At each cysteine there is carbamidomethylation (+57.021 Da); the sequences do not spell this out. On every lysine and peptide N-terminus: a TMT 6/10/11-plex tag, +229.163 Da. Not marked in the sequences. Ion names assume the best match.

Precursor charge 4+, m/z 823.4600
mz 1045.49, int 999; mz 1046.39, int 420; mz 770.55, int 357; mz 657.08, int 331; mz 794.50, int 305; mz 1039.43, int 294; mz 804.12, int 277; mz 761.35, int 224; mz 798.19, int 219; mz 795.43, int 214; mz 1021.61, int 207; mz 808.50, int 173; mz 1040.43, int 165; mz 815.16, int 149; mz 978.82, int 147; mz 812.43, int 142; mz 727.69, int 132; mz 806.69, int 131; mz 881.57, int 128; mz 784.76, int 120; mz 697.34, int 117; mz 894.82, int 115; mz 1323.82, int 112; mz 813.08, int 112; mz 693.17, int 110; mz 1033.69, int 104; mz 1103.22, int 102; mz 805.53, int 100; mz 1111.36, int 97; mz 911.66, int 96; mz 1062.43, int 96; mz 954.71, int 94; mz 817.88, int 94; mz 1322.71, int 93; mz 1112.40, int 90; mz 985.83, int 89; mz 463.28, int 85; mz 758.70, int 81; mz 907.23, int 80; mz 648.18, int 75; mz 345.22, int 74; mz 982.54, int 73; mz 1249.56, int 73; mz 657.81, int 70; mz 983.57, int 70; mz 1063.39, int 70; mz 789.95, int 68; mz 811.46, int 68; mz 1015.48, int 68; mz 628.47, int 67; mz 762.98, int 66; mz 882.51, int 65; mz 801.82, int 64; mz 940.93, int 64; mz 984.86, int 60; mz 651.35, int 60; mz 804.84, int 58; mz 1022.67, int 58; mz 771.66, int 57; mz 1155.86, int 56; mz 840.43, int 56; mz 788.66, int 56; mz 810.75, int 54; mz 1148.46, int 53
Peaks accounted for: 463.28 is y2 +SK, 697.34 is y4 +SF, 794.50 is y5 +P, 881.57 is y6 +S, 982.54 is y7 +T, 1322.71 is y10 +PNE, 840.43 is y11^2 +K, 911.66 is y19^3, 978.82 is y21^3 +NS, 693.17 is b9^2, 806.69 is b11^2 +NI, 657.08 is b12^3 +K, 1033.69 is b13^2 +P, 770.55 is b15^3 +NE, 1249.56 is b17^2 +TS, 894.82 is b19^3 +PS, 727.69 is b14^3 or b5, 882.51 is y6+i
Leading candidate: QNSPAGNKENIKPNETSPSFSK
Conf.: high, 99%
Elemental formula: C132[13C]16H240N34[15N]4O45 | Calculated monoisotopic mass: 3289.8078 Da | Precursor error: +0.9 ppm | Intensity explained: 29% | Bond coverage: 12 of 21 | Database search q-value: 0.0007 | Protein: Ataxin-2 (ATXN2, Q99700) | Location: 756-777 | Species: Homo sapiens | Observed mass: 3289.811 Da | Order taken from the database: N2-S3, P4-E9, N10-I11, N14-E15, S21-K22

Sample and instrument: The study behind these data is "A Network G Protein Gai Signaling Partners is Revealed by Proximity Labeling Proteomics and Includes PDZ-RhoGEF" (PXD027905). Organism of origin: Homo sapiens. Digestion enzyme: trypsin. Instrument: Orbitrap Fusion, CID. Low-resolution MS/MS; allow 0.5 m/z on fragment masses.